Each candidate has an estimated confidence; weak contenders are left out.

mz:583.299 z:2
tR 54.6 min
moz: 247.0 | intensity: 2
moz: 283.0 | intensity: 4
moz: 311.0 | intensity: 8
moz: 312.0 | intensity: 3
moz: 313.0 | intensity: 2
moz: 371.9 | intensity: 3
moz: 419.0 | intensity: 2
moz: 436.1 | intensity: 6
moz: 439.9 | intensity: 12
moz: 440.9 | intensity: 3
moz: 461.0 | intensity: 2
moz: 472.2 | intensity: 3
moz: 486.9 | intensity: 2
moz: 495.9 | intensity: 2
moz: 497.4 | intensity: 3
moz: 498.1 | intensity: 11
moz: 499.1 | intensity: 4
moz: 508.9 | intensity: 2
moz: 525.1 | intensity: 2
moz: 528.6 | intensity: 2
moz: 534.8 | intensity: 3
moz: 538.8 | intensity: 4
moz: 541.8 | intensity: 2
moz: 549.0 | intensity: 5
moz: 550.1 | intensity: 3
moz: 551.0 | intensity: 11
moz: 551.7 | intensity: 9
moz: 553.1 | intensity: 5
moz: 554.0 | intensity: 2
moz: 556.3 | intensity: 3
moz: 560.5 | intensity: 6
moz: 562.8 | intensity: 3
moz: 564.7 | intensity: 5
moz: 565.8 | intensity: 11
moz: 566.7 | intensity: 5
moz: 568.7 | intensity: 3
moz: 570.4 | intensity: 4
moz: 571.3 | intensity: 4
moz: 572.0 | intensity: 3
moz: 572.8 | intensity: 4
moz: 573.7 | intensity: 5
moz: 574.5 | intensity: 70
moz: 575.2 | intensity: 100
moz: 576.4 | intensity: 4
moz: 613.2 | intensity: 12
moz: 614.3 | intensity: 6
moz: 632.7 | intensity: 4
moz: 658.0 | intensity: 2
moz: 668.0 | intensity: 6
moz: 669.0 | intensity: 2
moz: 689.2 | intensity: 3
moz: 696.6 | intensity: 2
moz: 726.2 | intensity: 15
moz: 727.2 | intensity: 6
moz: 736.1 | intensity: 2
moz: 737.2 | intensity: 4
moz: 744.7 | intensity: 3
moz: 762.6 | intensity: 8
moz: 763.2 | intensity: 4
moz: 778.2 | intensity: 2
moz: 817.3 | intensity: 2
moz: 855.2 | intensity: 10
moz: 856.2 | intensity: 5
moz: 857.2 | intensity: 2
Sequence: M[Oxidation]YEIDPLLR 85%
Monoisotopic mass: 1164.5849 Da
Share of listed intensity explained: 62%
Cleavages seen: 4 of 8
Observed mass: 1164.583 Da
Fragment annotation:
mz,ion
283.0,a2
311.0,b2
439.9,b3
440.9,b3+i
498.1,y4
499.1,y4+i
553.1,b4
554.0,b4+i
574.5,parent-18^2
575.2,parent-17^2
613.2,y5
614.3,y5+i
668.0,b5
669.0,b5+i
726.2,y6
727.2,y6+i
855.2,y7
856.2,y7+i

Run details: The proteins had been digested by trypsin. Precursors were fragmented using CID. The fragment scans are low resolution (about ±0.5 m/z).